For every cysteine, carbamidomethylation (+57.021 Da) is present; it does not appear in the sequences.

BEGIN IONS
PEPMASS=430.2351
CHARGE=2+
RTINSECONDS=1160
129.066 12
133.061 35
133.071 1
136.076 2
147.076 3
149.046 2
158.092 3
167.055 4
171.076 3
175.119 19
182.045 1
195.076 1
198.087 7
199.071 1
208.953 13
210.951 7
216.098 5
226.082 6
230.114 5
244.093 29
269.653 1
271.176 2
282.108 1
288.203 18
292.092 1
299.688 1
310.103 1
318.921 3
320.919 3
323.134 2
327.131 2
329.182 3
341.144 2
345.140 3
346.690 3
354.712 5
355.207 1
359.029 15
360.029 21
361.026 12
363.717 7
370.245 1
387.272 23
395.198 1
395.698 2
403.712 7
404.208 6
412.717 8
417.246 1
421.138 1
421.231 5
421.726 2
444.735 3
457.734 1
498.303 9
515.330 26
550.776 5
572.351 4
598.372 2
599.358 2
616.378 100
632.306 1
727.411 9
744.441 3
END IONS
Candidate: N(deam)QTQVLR, highly likely, 95%
Mods: deamidation on N1
Mass error: -0.3 ppm
Share of listed intensity explained: 57%
Bond coverage: 6 of 6
Protein match: FAS-associated factor 2 (FAF2, Q96CS3)
Location: 284-290
Taxon: Homo sapiens
Stretches of unproven order: none
Fragment matches: {"y1-NH3": 158.09, "y1": 175.12, "a2": 216.10, "b2-H2O": 226.08, "internal QT": 230.11, "b2": 244.09, "y2-NH3": 271.18, "y2": 288.20, "y5-H2O 2+": 299.69, "b3-H2O": 327.13, "internal TQV": 329.18, "b3": 345.14, "y6-H2O 2+": 363.72, "y3-NH3": 370.25, "y3": 387.27, "p-H2O 2+": 421.23, "p-NH3 2+": 421.73, "y4-NH3": 498.30, "y4": 515.33, "y5-H2O": 598.37, "y5": 616.38, "y6-NH3": 727.41, "y6": 744.44}

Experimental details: Sample origin: Homo sapiens. Digestion was done with trypsin. Which fragmentation method? HCD.